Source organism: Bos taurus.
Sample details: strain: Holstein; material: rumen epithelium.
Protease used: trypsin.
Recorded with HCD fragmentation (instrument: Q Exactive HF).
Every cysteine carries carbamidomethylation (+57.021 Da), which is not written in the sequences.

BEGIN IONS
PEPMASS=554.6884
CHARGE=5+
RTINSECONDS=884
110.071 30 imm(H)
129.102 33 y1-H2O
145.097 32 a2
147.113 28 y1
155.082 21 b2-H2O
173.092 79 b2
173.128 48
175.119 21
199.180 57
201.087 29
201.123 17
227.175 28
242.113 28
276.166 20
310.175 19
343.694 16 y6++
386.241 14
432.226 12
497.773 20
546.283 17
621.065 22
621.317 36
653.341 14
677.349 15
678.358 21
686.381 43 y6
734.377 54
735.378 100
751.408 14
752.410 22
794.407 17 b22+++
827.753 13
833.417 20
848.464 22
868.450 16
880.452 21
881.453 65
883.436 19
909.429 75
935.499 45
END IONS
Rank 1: ATVQGTQHVFQHAVHQEGKPVTNQK [60%]